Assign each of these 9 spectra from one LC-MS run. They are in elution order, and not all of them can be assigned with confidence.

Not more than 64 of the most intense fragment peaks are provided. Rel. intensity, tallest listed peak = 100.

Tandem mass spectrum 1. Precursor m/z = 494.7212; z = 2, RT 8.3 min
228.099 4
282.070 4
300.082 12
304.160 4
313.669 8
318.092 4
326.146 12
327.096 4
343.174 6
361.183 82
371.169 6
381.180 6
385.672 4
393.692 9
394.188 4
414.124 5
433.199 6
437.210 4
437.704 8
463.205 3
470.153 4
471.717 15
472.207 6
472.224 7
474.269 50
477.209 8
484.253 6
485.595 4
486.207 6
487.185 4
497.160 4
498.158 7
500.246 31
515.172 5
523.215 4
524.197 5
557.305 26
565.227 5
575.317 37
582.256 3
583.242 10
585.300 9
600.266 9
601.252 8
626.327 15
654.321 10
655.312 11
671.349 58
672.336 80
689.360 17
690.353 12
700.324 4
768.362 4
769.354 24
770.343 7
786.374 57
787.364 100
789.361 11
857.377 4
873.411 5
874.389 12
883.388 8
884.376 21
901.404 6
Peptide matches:
1. DSDNT[-18.0106]IGER | low, 50%
2. DSD[-18.0106]NTIGER | very low, 35%
These differ only in where the modification sits.
Matched peaks under the best match: 300.08 (b3-H2O), 304.16 (y2), 318.09 (b3), 343.17 (y3-H2O), 361.18 (y3), 393.69 (y7(2+)), 414.12 (b4-H2O), 437.21 (y8(2+)), 474.27 (y4), 486.21 (p-NH3(2+)), 497.16 (b5-H2O), 515.17 (b5), 557.31 (y5), 654.32 (y6-NH3), 671.35 (y6), 768.36 (y7-H2O), 769.35 (y7-NH3), 786.37 (y7), 873.41 (y8)

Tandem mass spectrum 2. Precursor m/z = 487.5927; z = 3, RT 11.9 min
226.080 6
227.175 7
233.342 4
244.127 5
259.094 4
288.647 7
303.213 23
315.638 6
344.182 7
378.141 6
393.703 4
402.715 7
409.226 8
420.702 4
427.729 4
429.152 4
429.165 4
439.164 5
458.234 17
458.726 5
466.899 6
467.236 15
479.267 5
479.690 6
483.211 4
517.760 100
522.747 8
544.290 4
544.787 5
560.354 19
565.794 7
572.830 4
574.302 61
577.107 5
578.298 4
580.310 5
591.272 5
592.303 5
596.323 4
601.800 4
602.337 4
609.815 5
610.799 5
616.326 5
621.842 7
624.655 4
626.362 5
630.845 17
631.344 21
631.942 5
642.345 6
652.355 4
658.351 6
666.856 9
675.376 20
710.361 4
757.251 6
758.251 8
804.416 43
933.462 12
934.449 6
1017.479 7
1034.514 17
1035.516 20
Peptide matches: no reliable match

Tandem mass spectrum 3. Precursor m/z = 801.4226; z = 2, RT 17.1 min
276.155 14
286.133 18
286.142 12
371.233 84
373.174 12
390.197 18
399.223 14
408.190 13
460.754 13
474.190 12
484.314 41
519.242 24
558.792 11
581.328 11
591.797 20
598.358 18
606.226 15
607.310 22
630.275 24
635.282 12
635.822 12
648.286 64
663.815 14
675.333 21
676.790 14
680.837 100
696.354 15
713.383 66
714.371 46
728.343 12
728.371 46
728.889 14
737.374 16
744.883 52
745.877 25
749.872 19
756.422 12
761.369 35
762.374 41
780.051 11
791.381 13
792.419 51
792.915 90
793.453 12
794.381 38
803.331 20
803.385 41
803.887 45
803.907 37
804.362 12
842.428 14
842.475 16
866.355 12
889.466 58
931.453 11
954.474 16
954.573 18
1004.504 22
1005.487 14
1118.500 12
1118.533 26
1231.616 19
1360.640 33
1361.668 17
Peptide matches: none found

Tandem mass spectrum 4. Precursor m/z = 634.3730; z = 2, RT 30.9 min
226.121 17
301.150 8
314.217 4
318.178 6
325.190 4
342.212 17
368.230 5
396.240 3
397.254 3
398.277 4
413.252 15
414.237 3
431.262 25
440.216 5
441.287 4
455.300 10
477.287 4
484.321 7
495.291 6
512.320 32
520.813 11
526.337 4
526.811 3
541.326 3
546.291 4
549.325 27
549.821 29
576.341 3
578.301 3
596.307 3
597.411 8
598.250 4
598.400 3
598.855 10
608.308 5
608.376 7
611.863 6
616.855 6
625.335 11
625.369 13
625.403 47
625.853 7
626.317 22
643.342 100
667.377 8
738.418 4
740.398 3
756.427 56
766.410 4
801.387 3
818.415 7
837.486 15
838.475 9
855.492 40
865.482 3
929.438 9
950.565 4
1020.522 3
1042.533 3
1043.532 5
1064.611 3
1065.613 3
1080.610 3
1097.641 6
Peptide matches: no confident match

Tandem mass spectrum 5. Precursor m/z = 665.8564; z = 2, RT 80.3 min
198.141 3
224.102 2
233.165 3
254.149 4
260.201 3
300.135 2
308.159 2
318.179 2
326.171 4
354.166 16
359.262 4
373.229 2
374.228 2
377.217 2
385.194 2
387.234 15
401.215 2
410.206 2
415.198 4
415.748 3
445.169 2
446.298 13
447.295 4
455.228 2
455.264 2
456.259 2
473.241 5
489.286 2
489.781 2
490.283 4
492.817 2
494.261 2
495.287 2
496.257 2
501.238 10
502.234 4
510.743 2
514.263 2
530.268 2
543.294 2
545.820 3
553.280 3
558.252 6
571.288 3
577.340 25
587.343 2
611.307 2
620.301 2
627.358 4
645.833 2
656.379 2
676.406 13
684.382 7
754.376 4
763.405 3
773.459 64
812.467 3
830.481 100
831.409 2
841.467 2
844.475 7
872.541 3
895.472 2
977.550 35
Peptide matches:
1. [-18.0106]-EEIFGPVMSVLK | medium, 75%
Matched peaks: 254.15 (internal GPV), 260.20 (y2), 318.18 (internal IFG), 326.17 (a3), 354.17 (b3), 359.26 (y3), 385.19 (internal GPVM), 387.23 (y7(2+)), 401.22 (internal FGPV), 415.20 (internal PVMS), 415.75 (y8(2+)), 446.30 (y4), 473.24 (a4), 501.24 (b4), 545.82 (y10(2+)), 558.25 (b5), 577.34 (y5), 627.36 (internal PVMSVL), 676.41 (y6), 754.38 (b7), 773.46 (y7), 812.47 (y8-H2O), 830.48 (y8), 977.55 (y9)

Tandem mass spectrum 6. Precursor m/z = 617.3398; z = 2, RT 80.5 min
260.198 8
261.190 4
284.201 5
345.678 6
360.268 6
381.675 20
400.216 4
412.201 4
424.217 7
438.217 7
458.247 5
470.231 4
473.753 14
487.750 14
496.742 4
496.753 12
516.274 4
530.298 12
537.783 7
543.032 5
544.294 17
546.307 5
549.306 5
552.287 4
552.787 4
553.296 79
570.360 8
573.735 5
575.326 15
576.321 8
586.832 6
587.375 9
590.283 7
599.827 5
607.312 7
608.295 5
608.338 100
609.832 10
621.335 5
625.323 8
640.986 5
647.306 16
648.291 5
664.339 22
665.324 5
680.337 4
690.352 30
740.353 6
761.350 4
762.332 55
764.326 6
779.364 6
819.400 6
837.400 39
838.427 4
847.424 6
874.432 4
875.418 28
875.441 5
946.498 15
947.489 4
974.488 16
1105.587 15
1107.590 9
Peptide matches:
1. GLLLPDDLVLK + a calcium ion in place of two protons (+37.947 Da) (site open) | fairly high, 90%
Matched peaks: 260.20 (y2), 284.20 (b3), 587.38 (y5), 608.34 (p-H2O(2+)), 647.31 (b6), 740.35 (y6), 762.33 (b7), 819.40 (y7-H2O), 837.40 (y7), 847.42 (a8), 875.42 (b8), 974.49 (b9)

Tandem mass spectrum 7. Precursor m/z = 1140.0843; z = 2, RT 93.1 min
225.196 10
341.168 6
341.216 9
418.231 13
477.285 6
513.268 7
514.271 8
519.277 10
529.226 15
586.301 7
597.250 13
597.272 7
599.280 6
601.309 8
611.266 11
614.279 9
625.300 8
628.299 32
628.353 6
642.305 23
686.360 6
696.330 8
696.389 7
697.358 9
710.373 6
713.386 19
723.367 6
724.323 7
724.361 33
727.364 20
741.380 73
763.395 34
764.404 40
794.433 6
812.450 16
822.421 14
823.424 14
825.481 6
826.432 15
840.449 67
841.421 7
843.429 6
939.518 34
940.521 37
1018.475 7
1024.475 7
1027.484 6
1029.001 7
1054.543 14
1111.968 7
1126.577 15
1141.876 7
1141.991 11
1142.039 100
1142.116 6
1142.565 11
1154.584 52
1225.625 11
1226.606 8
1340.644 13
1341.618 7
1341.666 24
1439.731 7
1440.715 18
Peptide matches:
1. LGDDQIAVGSVAGGGRYDELVGK isolated at M+3 | very low, 25%
2. GSTNQPTTIVRLMSPATTTM[+15.9949]R | very low, 25%
More than one sequence is compatible with the scan.
Matched peaks under the best match: 529.23 (b5), 642.31 (b6), 696.33 (b7-NH3), 724.36 (y15-NH3(2+)), 727.36 (b16(2+)), 823.42 (y7), 1126.58 (b12)

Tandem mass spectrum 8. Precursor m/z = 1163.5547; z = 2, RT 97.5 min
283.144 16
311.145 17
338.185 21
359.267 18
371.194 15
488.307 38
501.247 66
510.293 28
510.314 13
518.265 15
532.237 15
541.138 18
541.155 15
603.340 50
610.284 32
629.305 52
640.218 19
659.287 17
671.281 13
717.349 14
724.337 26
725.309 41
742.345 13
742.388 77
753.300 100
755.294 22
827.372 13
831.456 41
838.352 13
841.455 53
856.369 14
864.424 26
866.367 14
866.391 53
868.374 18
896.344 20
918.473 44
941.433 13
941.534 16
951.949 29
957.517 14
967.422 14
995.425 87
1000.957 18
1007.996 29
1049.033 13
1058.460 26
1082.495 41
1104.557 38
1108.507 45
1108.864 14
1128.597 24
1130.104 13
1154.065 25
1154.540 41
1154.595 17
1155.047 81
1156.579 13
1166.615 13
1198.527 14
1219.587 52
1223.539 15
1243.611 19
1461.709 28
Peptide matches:
1. FYLGENMNIDGMVVLQYYR isolated at M+1 | low, 60%
2. FYLGEN[+0.9840]MNIDGMVVLQYYR | very low, 15%
3. FYLGENMN[+0.9840]IDGMVVLQYYR | very low, 15%
Protein match: Translationally-controlled tumor protein homolog (EDS130_LOCUS19169, A0A813Q7N0) | Location: 136-154
Matched peaks under the best match: 283.14 (a2), 311.15 (b2), 338.19 (y2), 501.25 (y3), 610.28 (b5), 629.31 (y4), 724.34 (b6), 742.39 (y5), 838.35 (b7-NH3), 841.46 (y6), 1008.00 (y17(2+)), 1082.50 (b9), 1128.60 (y9), 1154.07 (p-H2O(2+)), 1154.54 (p-NH3(2+)), 1155.05 (p-NH3(2+) 13C), 1243.61 (y10)

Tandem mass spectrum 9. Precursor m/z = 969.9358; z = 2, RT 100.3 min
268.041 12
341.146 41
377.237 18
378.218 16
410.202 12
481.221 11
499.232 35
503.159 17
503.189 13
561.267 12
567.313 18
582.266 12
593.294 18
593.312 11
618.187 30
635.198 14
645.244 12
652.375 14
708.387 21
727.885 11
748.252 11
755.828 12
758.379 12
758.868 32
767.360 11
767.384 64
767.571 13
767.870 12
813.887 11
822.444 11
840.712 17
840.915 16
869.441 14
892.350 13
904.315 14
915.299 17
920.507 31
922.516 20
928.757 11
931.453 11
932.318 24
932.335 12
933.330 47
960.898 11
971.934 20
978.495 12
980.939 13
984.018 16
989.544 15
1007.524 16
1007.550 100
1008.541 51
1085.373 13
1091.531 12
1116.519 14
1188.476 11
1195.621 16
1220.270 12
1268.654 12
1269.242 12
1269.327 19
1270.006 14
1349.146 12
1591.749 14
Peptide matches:
1. C[+39.9949]DFPDQWSTLLDTMVK | low, 40%
Matched peaks: 341.15 (internal PDQ), 503.16 (b4), 593.29 (y5), 618.19 (b5), 758.38 (y13-H2O(2+)), 758.87 (y13-NH3(2+)), 767.38 (y13(2+)), 840.92 (y14(2+)), 915.30 (b7-NH3), 920.51 (y8), 932.32 (b7), 989.54 (y9-H2O), 1007.55 (y9)

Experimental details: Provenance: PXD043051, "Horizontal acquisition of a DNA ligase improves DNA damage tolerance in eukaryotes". The sample material stems from Adineta vaga. Sample conditions: material: whole animal soluble protein extract. Proteins were proteolysed with trypsin. The mass spectrometer was timsTOF Pro.